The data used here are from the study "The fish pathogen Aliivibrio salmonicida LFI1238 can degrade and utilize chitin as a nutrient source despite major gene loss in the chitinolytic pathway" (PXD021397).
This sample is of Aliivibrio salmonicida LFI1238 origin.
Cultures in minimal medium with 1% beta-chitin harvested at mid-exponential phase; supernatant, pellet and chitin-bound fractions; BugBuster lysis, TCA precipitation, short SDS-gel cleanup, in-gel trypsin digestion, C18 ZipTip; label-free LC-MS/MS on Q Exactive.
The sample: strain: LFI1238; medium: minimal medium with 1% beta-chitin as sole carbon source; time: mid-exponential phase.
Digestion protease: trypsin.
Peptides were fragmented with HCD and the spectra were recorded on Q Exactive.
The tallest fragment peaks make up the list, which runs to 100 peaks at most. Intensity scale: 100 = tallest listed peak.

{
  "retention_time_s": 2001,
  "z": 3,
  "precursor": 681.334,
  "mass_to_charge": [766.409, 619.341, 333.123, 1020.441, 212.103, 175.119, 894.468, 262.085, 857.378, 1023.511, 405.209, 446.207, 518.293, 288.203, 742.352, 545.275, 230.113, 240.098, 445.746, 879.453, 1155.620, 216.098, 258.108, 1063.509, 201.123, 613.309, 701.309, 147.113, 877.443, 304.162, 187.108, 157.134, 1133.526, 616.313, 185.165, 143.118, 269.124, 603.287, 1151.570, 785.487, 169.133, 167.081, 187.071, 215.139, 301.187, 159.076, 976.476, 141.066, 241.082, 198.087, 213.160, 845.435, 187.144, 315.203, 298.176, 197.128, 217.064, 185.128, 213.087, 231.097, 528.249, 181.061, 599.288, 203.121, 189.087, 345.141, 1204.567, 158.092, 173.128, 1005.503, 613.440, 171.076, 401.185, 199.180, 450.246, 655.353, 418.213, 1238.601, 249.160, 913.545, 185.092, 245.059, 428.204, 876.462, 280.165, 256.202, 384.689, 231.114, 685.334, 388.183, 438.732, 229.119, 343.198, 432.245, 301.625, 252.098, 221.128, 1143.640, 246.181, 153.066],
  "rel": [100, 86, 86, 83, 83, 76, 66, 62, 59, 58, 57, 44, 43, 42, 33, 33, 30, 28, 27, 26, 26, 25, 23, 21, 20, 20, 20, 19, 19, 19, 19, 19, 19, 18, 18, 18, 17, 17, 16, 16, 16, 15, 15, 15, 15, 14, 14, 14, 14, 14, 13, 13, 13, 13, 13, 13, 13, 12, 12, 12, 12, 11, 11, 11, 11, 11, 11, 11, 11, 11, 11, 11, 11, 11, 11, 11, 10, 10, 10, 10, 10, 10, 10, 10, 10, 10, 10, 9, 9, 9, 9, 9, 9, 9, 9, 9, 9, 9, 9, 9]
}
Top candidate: M(ox)NALVASTSQEQFTLTER
Match probability: 99%
Other contenders: nothing close
Modified residues: oxidation on M1; Calculated monoisotopic mass: 2040.9786 Da; Explained intensity: 53%; Backbone bonds with an ion: 15 of 17; Measured neutral mass: 2040.980 Da; Residues the ladder does not order: M1-N2, S7-T8
Peak identities: y1+ +R (175.119); y2+ +E (304.162); y3+ +T (405.209); y4+ +L (518.293); y5+ +T (619.341); y6+ +F (766.409); y7+ +Q (894.468); y8+ +E (1023.511); y9+ +Q (1151.570); y10+ +S (1238.601); b2+ +M(ox)N (262.085); b3+ +A (333.123); b4+ +L (446.207); b5+ +V (545.275); b6+ +A (616.313); y1-NH3+ (158.092); y3-NH3+ (388.183); y7-H2O+ (876.462); y7-NH3+ (877.443); y7-H2O++ (438.732); y8-H2O+ (1005.503); b2-CH4SO+ (198.087); b2-NH3+ (245.059); b3-CH4SO+ (269.124); b5-NH3+ (528.249); b6-NH3+ (599.288); b7-H2O+ (685.334); a4+ (418.213); int AL-CO (157.134); int ST-H2O (171.076); int AL (185.128); int LV-CO (185.165); int TL-CO (187.144); int ST (189.087); int TL-H2O (197.128); int TE-H2O (213.087); int LV (213.160); int TL (215.139); int SQ (216.098); int TE (231.097); int QE-H2O (240.098); int QE (258.108); int SQE (345.141)
Further peaks fit a co-eluting peptide: ASALYDEYFQR (2+, m/z 681.82): b2+ (159.076); b3+ (230.113); b4+ (343.198); y3+ (450.246); y4+ (613.309); y5+ (742.352); y6+ (857.378); y7+ (1020.441); y8+ (1133.526); y9+ (1204.567)